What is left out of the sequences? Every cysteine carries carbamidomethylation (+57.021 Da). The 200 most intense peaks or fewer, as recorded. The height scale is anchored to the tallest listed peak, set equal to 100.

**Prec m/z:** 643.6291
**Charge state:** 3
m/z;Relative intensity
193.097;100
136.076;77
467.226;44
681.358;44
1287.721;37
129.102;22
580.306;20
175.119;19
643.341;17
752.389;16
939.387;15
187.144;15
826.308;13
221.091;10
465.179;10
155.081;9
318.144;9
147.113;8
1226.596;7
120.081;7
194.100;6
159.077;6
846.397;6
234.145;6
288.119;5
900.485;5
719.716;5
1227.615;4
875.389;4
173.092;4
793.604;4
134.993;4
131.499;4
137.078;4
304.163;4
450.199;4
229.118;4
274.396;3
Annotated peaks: a2 193.097, immonium Y 136.076, y3 467.226, y5 681.358, y4 580.306, y1 175.119, y6 752.389, b2 221.091, internal PGYM(ox) 465.179, internal PG 155.081, b3 318.144, y10-H2O 1226.596, a2 isotope 194.100, y14-NH3 2+ 846.397, internal AT 173.092, immonium Y isotope 137.078, y2 304.163, y3-NH3 450.199, internal DL 229.118
Proposed sequence: GYPGYM(ox)YTDLATIYER
Confidence in the match: 99%
Modified residues: oxidation on M6
Elemental formula: C88H125N19O28S
Error: -0.4 ppm
Bond coverage: 8 of 15
Observed mass: 1927.865 Da
Order not fixed by the main ion series: G1-Y2, G4-L10

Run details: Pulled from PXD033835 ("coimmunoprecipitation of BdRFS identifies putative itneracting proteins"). Sample organism: Brachypodium distachyon. The sample: material: leaf; health: healthy; extract: co-immunoprecipitation eluate, in-gel trypsin digest. Proteolysis: trypsin. For these measurements the instrument was Q Exactive HF. The software merged each recognised isotope cluster into one peak at charge 1.